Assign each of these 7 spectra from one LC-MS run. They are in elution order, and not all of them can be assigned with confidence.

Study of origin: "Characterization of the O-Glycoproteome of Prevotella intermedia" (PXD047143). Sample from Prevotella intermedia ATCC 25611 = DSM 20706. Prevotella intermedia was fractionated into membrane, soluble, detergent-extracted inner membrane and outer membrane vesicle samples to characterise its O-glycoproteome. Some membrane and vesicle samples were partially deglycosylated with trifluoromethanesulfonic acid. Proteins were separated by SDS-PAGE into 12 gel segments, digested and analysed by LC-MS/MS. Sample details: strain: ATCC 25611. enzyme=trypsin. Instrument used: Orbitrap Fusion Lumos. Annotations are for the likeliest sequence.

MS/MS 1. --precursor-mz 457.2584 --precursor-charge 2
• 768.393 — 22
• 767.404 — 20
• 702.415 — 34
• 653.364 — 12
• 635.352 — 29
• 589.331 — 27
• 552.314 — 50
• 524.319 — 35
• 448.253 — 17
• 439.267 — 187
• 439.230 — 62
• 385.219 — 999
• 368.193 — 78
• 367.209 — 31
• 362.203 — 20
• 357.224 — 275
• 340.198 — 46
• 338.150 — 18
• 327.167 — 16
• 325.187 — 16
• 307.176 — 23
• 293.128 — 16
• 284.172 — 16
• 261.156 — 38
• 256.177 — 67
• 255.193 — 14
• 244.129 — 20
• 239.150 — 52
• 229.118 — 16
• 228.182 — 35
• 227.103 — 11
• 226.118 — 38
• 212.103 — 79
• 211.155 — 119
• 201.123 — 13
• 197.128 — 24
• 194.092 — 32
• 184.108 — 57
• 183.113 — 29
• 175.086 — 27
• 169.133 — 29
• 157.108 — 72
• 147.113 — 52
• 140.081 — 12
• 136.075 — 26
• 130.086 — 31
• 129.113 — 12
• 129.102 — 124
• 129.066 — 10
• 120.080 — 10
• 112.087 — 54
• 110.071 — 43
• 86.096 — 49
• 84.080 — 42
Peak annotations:
147.113 → y1
261.156 → y2
362.203 → y3
589.331 → y6
702.415 → y7
212.103 → b2
325.187 → b3
439.230 → b5
552.314 → b6
653.364 → b7
767.404 → b8
129.102 → y1-H2O
130.086 → y1-NH3
244.129 → y2-NH3
194.092 → b2-H2O
307.176 → b3-H2O
635.352 → b7-H2O
184.108 → a2
524.319 → a6
448.253 → p-H2O++
84.080 → imm(K-NH3)
86.096 → imm(L/I)
Best hit: QT[-18.0106]IGGITNK (high, 90%)
Precursor error: -0.7 ppm
Residues whose order the peaks leave open: Q1-T2

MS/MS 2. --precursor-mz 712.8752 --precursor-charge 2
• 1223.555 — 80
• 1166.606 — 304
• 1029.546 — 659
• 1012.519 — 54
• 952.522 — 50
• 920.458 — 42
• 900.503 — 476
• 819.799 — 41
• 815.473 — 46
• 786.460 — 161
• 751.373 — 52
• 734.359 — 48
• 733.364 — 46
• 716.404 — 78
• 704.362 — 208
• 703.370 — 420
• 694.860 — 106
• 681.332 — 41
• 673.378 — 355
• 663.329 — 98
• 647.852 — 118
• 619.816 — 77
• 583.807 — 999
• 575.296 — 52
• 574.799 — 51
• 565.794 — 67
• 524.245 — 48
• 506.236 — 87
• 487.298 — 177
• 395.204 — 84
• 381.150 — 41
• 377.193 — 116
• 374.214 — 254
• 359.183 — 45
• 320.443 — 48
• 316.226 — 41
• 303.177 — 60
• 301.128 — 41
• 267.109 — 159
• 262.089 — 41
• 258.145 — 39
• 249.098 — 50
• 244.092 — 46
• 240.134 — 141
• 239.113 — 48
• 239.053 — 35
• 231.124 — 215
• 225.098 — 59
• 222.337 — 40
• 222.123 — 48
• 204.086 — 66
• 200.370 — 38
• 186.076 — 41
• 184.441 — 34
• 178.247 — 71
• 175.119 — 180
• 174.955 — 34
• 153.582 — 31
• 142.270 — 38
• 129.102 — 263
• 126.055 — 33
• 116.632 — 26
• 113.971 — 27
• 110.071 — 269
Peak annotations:
175.119 → y1
303.177 → y2
374.214 → y3
487.298 → y4
673.378 → y5
786.460 → y6
900.503 → y7
1029.546 → y8
1166.606 → y9
583.807 → y9++
647.852 → y10++
258.145 → b2
395.204 → b3
524.245 → b4
751.373 → b6
1012.519 → y8-NH3
574.799 → y9-H2O++
575.296 → y9-NH3++
240.134 → b2-H2O
377.193 → b3-H2O
506.236 → b4-H2O
733.364 → b6-H2O
703.370 → p-H2O++
239.113 → internal HE-CO
244.092 → internal EN
249.098 → internal HE-H2O
267.109 → internal HE
381.150 → internal HEN
110.071 → imm(H)
Best hit: EKHENLWIAQR via the M+1 peak (very high, 99%)
Residues whose order the peaks leave open: none

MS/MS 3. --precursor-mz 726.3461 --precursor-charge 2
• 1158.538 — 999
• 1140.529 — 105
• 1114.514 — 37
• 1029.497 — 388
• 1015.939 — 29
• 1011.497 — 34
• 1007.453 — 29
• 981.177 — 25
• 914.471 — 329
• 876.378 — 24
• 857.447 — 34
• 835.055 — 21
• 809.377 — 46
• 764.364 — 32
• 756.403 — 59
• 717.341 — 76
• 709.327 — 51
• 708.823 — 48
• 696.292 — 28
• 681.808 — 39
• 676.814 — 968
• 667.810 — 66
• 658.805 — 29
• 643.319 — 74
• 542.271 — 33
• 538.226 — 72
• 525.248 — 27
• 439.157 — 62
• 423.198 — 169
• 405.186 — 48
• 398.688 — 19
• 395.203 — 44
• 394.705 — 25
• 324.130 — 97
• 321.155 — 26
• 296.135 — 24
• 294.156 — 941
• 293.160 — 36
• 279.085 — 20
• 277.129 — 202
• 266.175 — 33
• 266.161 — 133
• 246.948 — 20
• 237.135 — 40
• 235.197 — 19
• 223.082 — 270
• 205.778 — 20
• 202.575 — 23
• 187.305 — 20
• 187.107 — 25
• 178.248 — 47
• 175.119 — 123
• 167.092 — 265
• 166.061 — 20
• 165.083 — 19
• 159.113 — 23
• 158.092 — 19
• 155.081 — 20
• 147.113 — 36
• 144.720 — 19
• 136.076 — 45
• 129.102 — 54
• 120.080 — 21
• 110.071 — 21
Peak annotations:
175.119 → y1
395.203 → y3
542.271 → y4
643.319 → y5
756.403 → y6
857.447 → y7
914.471 → y8
1029.497 → y9
1158.538 → y10
294.156 → b2
423.198 → b3
538.226 → b4
696.292 → b6
809.377 → b7
1114.514 → b10
158.092 → y1-NH3
321.155 → y2-NH3
525.248 → y4-NH3
1140.529 → y10-H2O
129.102 → a1
266.161 → a2
717.341 → p-H2O++
439.157 → internal HEDG
110.071 → imm(H)
120.080 → imm(F)
136.076 → imm(Y)
Best hit: [+43.0058]-IHEDGTITFGYR (moderate, 70%)

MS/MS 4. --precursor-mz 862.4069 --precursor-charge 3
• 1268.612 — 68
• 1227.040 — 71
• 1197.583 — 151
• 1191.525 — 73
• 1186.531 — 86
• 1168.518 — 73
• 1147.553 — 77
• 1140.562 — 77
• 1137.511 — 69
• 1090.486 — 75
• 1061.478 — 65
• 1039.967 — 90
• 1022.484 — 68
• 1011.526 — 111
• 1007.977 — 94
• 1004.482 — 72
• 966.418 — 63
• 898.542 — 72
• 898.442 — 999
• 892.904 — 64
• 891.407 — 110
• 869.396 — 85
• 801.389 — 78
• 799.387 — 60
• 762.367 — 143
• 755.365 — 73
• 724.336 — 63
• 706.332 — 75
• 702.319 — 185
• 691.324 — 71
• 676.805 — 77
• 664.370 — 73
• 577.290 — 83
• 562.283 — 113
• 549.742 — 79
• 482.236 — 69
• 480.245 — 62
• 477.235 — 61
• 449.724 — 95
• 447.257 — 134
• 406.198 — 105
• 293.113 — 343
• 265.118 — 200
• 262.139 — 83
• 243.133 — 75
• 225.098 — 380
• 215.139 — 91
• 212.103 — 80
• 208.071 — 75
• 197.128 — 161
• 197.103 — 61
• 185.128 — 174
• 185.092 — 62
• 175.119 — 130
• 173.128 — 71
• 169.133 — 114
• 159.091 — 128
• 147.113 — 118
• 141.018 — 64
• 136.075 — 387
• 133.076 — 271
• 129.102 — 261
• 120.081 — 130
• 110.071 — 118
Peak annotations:
175.119 → y1
482.236 → y4
702.319 → y6
801.389 → y7
898.442 → y8
449.724 → y8++
1011.526 → y9
1140.562 → y10
1197.583 → y11
724.336 → b6
1186.531 → b11
892.904 → b17++
755.365 → y15-H2O++
1147.553 → y22-H2O++
577.290 → b5-H2O
706.332 → b6-H2O
869.396 → b7-H2O
549.742 → b10-NH3++
1168.518 → b11-H2O
169.133 → internal PV-CO
197.128 → internal PV
215.139 → internal IE-CO
243.133 → internal IE
265.118 → internal EY-CO
293.113 → internal EY
406.198 → internal IEY
110.071 → imm(H)
136.075 → imm(Y)
159.091 → imm(W)
Best hit: W[+15.9949]AAHIEYNGGATTGELPVGYYGSR (very low, 30%) / WAAH[+15.9949]IEYNGGATTGELPVGYYGSR (very low, 5%)

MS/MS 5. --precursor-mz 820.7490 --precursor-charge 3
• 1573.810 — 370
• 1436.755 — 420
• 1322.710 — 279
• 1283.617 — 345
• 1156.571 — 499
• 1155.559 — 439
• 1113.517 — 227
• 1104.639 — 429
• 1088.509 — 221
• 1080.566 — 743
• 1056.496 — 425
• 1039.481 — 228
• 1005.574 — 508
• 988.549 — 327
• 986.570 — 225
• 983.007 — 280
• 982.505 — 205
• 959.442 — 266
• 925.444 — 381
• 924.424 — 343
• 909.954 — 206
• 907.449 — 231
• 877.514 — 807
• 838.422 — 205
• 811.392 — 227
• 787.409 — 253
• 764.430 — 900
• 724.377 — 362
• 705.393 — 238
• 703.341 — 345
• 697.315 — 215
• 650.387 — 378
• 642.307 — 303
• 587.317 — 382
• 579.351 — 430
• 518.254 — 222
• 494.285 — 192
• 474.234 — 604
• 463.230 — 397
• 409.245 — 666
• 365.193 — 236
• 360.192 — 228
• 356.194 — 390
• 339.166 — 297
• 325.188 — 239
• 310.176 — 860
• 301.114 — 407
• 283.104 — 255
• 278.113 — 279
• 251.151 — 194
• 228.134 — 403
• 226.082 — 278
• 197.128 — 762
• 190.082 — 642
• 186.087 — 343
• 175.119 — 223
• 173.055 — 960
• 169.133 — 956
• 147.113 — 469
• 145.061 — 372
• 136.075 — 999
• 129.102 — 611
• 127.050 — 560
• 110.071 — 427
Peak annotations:
147.113 → y1
310.176 → y2
409.245 → y3
579.351 → y5
650.387 → y6
764.430 → y7
877.514 → y8
1005.574 → y9
1104.639 → y10
1322.710 → y12
1436.755 → y13
1573.810 → y14
787.409 → y14++
982.505 → y17++
1080.566 → y19++
173.055 → b2
301.114 → b3
129.102 → y1-H2O
988.549 → y9-NH3
283.104 → b3-H2O
145.061 → a2
169.133 → internal PV-CO
186.087 → internal NA
197.128 → internal PV
228.134 → internal NI
251.151 → internal IH
278.113 → internal YN
325.188 → internal QPV
356.194 → internal QLN
360.192 → internal PVY
365.193 → internal NIH
474.234 → internal PVYN
587.317 → internal PVYNI
724.377 → internal PVYNIH
110.071 → imm(H)
136.075 → imm(Y)
983.007 → y17++ isotope
Best hit: GDQPVYNIHNSMVQLNAGIVYK (very high, 99%)
Precursor error: -0.6 ppm
Residues whose order the peaks leave open: G1-D2, P4-V5, Y6-I8, S11-M12, G18-I19

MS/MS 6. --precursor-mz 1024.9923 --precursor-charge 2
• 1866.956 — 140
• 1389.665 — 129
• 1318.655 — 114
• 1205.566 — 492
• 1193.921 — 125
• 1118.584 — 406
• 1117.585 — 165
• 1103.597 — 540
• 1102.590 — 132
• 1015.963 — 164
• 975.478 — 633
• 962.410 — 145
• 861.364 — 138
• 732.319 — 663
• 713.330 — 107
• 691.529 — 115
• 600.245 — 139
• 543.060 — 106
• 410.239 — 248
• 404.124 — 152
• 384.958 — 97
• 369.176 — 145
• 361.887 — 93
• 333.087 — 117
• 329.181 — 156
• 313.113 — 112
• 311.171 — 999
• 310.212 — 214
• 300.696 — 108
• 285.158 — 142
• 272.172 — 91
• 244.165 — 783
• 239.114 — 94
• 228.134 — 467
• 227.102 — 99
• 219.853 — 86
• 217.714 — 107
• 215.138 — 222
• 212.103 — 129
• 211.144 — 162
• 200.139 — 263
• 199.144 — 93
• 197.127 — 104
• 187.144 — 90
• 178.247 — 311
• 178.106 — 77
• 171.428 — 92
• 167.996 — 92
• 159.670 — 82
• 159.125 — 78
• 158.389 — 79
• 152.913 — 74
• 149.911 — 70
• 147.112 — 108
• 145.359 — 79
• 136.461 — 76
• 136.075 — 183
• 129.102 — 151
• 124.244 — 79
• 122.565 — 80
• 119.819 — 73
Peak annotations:
147.112 → y1
244.165 → y2
975.478 → y9
1205.566 → y11
1318.655 → y12
215.138 → b2
129.102 → y1-H2O
197.127 → b2-H2O
310.212 → b3-H2O
713.330 → b7-H2O
187.144 → a2
228.134 → internal GAV
333.087 → internal N[+0.9840]GC[+57.0215]
404.124 → internal N[+0.9840]GC[+57.0215]A
136.075 → imm(Y)
Best hit: LTLN[+0.9840]GC[+57.0215]AITEPEGAVYDPK (high, 90%)
Precursor error: -3.5 ppm
Residues whose order the peaks leave open: L1-T2, L3-A7, T9-E10, P11-D17

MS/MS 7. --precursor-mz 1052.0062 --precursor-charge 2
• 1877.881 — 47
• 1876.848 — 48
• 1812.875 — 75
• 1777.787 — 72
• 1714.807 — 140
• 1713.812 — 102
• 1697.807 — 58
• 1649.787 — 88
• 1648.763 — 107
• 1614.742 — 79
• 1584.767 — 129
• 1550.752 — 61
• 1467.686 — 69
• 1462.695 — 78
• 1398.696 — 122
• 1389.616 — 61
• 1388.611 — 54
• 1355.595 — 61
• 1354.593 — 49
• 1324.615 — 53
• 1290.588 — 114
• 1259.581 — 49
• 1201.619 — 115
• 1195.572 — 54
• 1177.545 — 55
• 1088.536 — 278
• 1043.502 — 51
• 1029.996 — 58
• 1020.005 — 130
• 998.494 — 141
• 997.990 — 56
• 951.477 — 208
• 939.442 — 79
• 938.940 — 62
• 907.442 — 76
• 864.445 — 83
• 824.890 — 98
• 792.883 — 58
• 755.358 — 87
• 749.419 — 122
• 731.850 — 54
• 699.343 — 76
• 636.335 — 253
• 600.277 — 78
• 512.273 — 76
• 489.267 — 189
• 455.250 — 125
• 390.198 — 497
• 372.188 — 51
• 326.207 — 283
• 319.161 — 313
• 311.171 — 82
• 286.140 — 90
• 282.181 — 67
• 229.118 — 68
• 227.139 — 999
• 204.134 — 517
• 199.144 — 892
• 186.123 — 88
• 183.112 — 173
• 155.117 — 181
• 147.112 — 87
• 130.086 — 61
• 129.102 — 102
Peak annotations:
147.112 → y1
204.134 → y2
319.161 → y3
390.198 → y4
489.267 → y5
636.335 → y6
749.419 → y7
864.445 → y8
951.477 → y9
1088.536 → y10
1201.619 → y11
1462.695 → y14
731.850 → y14++
1648.763 → y16
824.890 → y16++
938.940 → y18++
227.139 → b2
326.207 → b3
455.250 → b4
512.273 → b5
755.358 → b8
1354.593 → b13
1467.686 → b14
1614.742 → b15
1713.812 → b16
129.102 → y1-H2O
130.086 → y1-NH3
186.123 → y2-H2O
372.188 → y4-H2O
1398.696 → y14-CH4SO
1584.767 → y16-CH4SO
792.883 → y16-CH4SO++
1812.875 → y18-CH4SO
1290.588 → b13-CH4SO
1550.752 → b15-CH4SO
199.144 → a2
1020.005 → p-CH4SO++
1043.502 → p-NH3++
229.118 → internal VE
286.140 → internal VEG
939.442 → y18++ isotope
1355.595 → b13 isotope
1714.807 → b16 isotope
Best hit: [+26.0157]-TVVEGEGGM[+15.9949]IHSDIFVADGK (moderate, 80%)